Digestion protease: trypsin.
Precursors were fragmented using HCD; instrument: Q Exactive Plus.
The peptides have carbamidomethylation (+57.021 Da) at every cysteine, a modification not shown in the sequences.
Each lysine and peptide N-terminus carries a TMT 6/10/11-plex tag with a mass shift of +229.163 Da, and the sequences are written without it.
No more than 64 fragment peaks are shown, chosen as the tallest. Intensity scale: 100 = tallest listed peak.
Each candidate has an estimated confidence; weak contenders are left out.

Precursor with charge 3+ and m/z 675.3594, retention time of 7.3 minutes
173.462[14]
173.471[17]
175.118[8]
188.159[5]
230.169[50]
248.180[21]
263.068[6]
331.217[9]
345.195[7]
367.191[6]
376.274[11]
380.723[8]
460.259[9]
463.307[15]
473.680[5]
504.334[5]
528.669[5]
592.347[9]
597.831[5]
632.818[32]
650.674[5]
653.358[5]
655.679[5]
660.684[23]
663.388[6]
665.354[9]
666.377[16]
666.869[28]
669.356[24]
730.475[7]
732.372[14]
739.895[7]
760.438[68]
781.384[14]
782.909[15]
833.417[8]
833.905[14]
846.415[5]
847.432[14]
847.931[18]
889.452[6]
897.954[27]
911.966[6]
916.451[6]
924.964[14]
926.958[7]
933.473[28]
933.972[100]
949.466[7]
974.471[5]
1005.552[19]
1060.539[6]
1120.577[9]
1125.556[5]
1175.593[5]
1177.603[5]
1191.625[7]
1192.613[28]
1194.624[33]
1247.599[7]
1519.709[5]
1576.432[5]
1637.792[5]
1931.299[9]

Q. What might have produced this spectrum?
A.
1) TESNATTSSRPAESK 99%

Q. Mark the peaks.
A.
cleaved tag: 230.169
b1: 331.217
y1: 376.274
y5^2+: 380.723
b2: 460.259
y2: 463.307
y3: 592.347
b10^2+: 632.818
y4: 663.388
p-H2O^3+: 669.356
b5: 732.372
y5: 760.438
b13^2+: 781.384
y13^2+: 782.909
b6: 833.417
y14^2+: 847.432
y14^2+ 13C: 847.931
b7-H2O: 916.451
b10-NH3: 1247.599

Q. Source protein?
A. Uncharacterized protein (CTHT_0046680, G0S9Q0, Chaetomium thermophilum), residues 407 to 421.

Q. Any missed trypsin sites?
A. No site was missed.

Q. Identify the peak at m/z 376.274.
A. m/z 376.274 is identified as y1, representing the last residue (K), charge 1+.

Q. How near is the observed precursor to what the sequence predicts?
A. Calculated m/z: 675.3602; error: -1.2 ppm.